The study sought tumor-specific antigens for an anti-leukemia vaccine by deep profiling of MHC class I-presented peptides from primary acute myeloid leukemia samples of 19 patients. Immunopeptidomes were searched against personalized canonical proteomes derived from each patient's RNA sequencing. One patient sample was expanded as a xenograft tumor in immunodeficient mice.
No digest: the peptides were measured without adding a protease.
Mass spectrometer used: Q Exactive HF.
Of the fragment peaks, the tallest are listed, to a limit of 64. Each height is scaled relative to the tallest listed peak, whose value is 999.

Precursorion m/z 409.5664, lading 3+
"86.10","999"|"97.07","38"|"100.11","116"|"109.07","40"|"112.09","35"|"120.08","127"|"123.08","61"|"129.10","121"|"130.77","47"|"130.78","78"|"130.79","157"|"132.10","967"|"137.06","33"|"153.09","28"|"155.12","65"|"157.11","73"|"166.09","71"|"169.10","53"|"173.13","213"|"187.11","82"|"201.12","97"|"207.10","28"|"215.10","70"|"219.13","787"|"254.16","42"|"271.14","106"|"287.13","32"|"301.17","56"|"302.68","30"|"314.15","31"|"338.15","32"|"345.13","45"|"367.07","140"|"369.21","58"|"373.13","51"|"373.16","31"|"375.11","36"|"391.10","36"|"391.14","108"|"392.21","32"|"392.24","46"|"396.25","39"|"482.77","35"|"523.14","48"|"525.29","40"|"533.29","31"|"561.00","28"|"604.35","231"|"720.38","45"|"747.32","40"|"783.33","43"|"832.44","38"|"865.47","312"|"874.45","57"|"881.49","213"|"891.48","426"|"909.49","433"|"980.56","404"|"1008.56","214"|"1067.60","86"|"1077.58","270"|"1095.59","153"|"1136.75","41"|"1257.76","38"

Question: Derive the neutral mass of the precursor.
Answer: Subtract 1.00728 from the m/z and multiply the result by 3: 1225.677 Da.

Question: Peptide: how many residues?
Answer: It has 11 residues.

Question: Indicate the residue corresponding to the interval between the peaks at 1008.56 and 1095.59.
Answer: Delta = 87.03; match: serine (S) (residue mass 87.03).

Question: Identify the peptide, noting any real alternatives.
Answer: RPRPTEATVSL
ID confidence: 0.99
Lower-ranked matches: none found

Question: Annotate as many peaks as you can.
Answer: {"imm. L/I": 86.10, "imm. R-NH3": 112.09, "y1": 132.10, "int VS-H2O": 169.10, "int VS": 187.11, "y2-H2O": 201.12, "y2": 219.13, "b2": 254.16, "b6²⁺": 369.21, "y7": 720.38, "a8": 881.49, "b8-H2O": 891.48, "b8": 909.49, "a9": 980.56, "b9": 1008.56, "a10": 1067.60, "b10-H2O": 1077.58, "b10": 1095.59}

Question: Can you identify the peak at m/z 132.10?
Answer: Assignment for m/z 132.10: y1, i.e. the last residue (L), charge 1+.

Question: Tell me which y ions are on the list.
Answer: y1, y2 and y7.

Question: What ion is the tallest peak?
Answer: m/z 86.10 represents imm. L/I, namely the immonium ion of leucine or isoleucine.